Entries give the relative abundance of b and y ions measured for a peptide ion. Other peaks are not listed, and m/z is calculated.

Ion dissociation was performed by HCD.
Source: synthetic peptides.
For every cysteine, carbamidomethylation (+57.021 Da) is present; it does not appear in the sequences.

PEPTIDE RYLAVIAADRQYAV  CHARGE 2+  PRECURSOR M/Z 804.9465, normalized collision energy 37
mz 118.09 intens 6.5 [y1]
mz 189.12 intens 18.5 [y2]
mz 320.17 intens 19.3 [b2]
mz 352.19 intens 4.6 [y3]
mz 394.24 intens 13.5 [b7 2+]
mz 433.26 intens 7.9 [b3]
mz 504.29 intens 17.9 [b4]
mz 565.33 intens 52.5 [b10 2+]
mz 603.36 intens 44.1 [b5]
mz 629.36 intens 18.3 [b11 2+]
mz 636.35 intens 91.3 [y5]
mz 710.89 intens 5.4 [b12 2+]
mz 716.45 intens 38.6 [b6]
mz 746.41 intens 21.4 [b13 2+]
mz 787.48 intens 41.4 [b7]
mz 822.41 intens 14.8 [y7]
mz 858.52 intens 27.9 [b8]
mz 893.45 intens 28.7 [y8]
mz 973.55 intens 100.0 [b9]
mz 1006.53 intens 45.0 [y9]
mz 1105.60 intens 26.4 [y10]
mz 1129.65 intens 5.9 [b10]
mz 1176.64 intens 36.7 [y11]
mz 1289.72 intens 26.4 [y12]
mz 1452.78 intens 32.2 [y13]

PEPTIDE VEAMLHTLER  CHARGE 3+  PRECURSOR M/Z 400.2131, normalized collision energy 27
mz 175.12 intens 18.8 [y1]
mz 229.12 intens 36.8 [b2]
mz 300.16 intens 3.8 [b3]
mz 304.16 intens 8.6 [y2]
mz 328.18 intens 73.4 [y5 2+]
mz 384.72 intens 48.4 [y6 2+]
mz 417.25 intens 17.7 [y3]
mz 450.24 intens 32.6 [y7 2+]
mz 485.76 intens 96.7 [y8 2+]
mz 518.29 intens 85.7 [y4]
mz 550.28 intens 70.3 [y9 2+]
mz 655.35 intens 100.0 [y5]
mz 768.44 intens 51.6 [y6]
mz 899.48 intens 13.3 [y7]

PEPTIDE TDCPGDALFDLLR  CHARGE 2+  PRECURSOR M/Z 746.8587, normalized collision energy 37
mz 175.12 intens 32.3 [y1]
mz 217.08 intens 30.1 [b2]
mz 288.20 intens 8.6 [y2]
mz 377.11 intens 17.7 [b3]
mz 401.29 intens 56.0 [y3]
mz 516.31 intens 15.9 [y4]
mz 531.19 intens 0.8 [b5]
mz 558.81 intens 11.4 [y10 2+]
mz 638.82 intens 1.8 [y11 2+]
mz 663.38 intens 37.2 [y5]
mz 776.47 intens 30.3 [y6]
mz 847.50 intens 60.4 [y7]
mz 962.53 intens 19.2 [y8]
mz 1019.55 intens 42.9 [y9]
mz 1116.60 intens 100.0 [y10]
mz 1276.64 intens 5.5 [y11]

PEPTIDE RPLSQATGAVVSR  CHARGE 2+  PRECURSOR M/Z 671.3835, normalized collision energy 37
mz 175.12 intens 75.9 [y1]
mz 254.16 intens 2.3 [b2]
mz 262.15 intens 10.9 [y2]
mz 361.22 intens 8.3 [y3]
mz 367.25 intens 6.1 [b3]
mz 406.22 intens 13.1 [b8 2+]
mz 441.74 intens 18.4 [b9 2+]
mz 454.28 intens 5.7 [b4]
mz 460.29 intens 4.1 [y4]
mz 491.28 intens 6.1 [b10 2+]
mz 531.32 intens 4.5 [y5]
mz 582.34 intens 7.8 [b5]
mz 584.33 intens 4.1 [b12 2+]
mz 588.35 intens 13.6 [y6]
mz 593.33 intens 10.4 [y12 2+]
mz 653.37 intens 16.7 [b6]
mz 689.39 intens 14.6 [y7]
mz 754.42 intens 5.2 [b7]
mz 760.43 intens 22.3 [y8]
mz 811.44 intens 22.6 [b8]
mz 882.48 intens 62.0 [b9]
mz 888.49 intens 13.6 [y9]
mz 975.52 intens 39.4 [y10]
mz 981.55 intens 62.5 [b10]
mz 1080.62 intens 17.5 [b11]
mz 1088.61 intens 21.2 [y11]
mz 1167.65 intens 28.2 [b12]
mz 1185.66 intens 100.0 [y12]

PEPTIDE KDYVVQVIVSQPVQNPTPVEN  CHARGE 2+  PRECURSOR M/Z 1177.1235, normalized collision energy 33
mz 133.06 intens 0.6 [y1]
mz 244.13 intens 8.9 [b2]
mz 262.10 intens 13.5 [y2]
mz 361.17 intens 3.3 [y3]
mz 407.19 intens 4.4 [b3]
mz 458.22 intens 100.0 [y4]
mz 506.26 intens 13.7 [b4]
mz 559.27 intens 7.1 [y5]
mz 566.32 intens 0.6 [b10 2+]
mz 605.33 intens 18.3 [b5]
mz 630.35 intens 0.5 [b11 2+]
mz 656.33 intens 35.9 [y6]
mz 678.88 intens 0.5 [b12 2+]
mz 733.39 intens 11.8 [b6]
mz 770.37 intens 11.7 [y7]
mz 792.44 intens 0.5 [b14 2+]
mz 832.46 intens 24.8 [b7]
mz 849.46 intens 1.8 [b15 2+]
mz 898.43 intens 2.9 [y8]
mz 945.54 intens 19.5 [b8]
mz 1044.61 intens 13.9 [b9]
mz 1094.55 intens 9.4 [y10]
mz 1131.64 intens 4.2 [b10]
mz 1222.61 intens 0.6 [y11]
mz 1259.70 intens 6.1 [b11]
mz 1309.64 intens 0.5 [y12]

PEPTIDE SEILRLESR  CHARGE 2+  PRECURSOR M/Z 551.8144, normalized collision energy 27
mz 175.12 intens 11.8 [y1]
mz 217.08 intens 14.7 [b2]
mz 262.15 intens 100.0 [y2]
mz 330.17 intens 8.3 [b3]
mz 391.19 intens 2.8 [y3]
mz 443.78 intens 43.2 [y7 2+]
mz 504.28 intens 7.7 [y4]
mz 599.35 intens 4.9 [b5]
mz 712.44 intens 3.5 [b6]
mz 841.48 intens 89.7 [b7]
mz 928.51 intens 7.8 [b8]

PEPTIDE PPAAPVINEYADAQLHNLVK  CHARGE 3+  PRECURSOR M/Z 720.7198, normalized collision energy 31
mz 147.11 intens 33.6 [y1]
mz 195.11 intens 3.5 [b2]
mz 246.18 intens 16.7 [y2]
mz 266.15 intens 13.4 [b3]
mz 337.19 intens 55.2 [b4]
mz 359.27 intens 7.4 [y3]
mz 362.23 intens 1.9 [y6 2+]
mz 426.26 intens 2.5 [y7 2+]
mz 434.24 intens 2.0 [b5]
mz 461.78 intens 20.0 [y8 2+]
mz 473.31 intens 23.8 [y4]
mz 519.29 intens 10.8 [y9 2+]
mz 533.31 intens 83.3 [b6]
mz 554.81 intens 9.4 [y10 2+]
mz 610.37 intens 43.4 [y5]
mz 636.34 intens 10.9 [y11 2+]
mz 646.39 intens 69.5 [b7]
mz 723.45 intens 34.8 [y6]
mz 757.88 intens 6.9 [y13 2+]
mz 760.44 intens 37.6 [b8]
mz 814.43 intens 8.7 [y14 2+]
mz 844.43 intens 8.6 [b16 2+]
mz 851.51 intens 21.8 [y7]
mz 889.48 intens 100.0 [b9]
mz 901.45 intens 24.6 [b17 2+]
mz 912.49 intens 37.1 [y16 2+]
mz 922.55 intens 27.7 [y8]
mz 948.00 intens 9.2 [y17 2+]
mz 957.99 intens 19.6 [b18 2+]
mz 983.52 intens 2.8 [y18 2+]
mz 1007.52 intens 9.2 [b19 2+]
mz 1032.05 intens 10.1 [y19 2+]
mz 1037.57 intens 52.0 [y9]
mz 1052.54 intens 10.5 [b10]
mz 1108.61 intens 53.8 [y10]
mz 1123.58 intens 3.4 [b11]
mz 1238.61 intens 13.5 [b12]
mz 1271.67 intens 17.0 [y11]
mz 1437.70 intens 1.9 [b14]
mz 1514.76 intens 8.7 [y13]

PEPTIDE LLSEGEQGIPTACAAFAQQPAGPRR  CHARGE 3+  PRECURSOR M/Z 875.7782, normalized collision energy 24
mz 175.12 intens 0.5 [y1]
mz 227.18 intens 11.6 [b2]
mz 314.21 intens 4.7 [b3]
mz 327.20 intens 1.0 [y6 2+]
mz 391.23 intens 0.5 [y7 2+]
mz 443.25 intens 2.5 [b4]
mz 455.25 intens 0.8 [y8 2+]
mz 490.77 intens 1.1 [y9 2+]
mz 500.27 intens 1.2 [b5]
mz 564.31 intens 0.7 [y10 2+]
mz 599.83 intens 0.4 [y11 2+]
mz 629.31 intens 3.1 [b6]
mz 635.34 intens 0.5 [y12 2+]
mz 653.38 intens 0.4 [y6]
mz 715.36 intens 1.1 [y13 2+]
mz 750.88 intens 1.4 [y14 2+]
mz 757.37 intens 3.9 [b7]
mz 801.40 intens 3.5 [y15 2+]
mz 814.39 intens 4.0 [b8]
mz 849.93 intens 100.0 [y16 2+]
mz 906.47 intens 7.4 [y17 2+]
mz 927.48 intens 6.8 [b9]
mz 934.98 intens 41.6 [y18 2+]
mz 999.01 intens 20.1 [y19 2+]
mz 1063.53 intens 7.4 [y20 2+]
mz 1092.04 intens 21.9 [y21 2+]
mz 1156.56 intens 5.7 [y22 2+]
mz 1200.08 intens 18.9 [y23 2+]
mz 1256.62 intens 0.6 [y24 2+]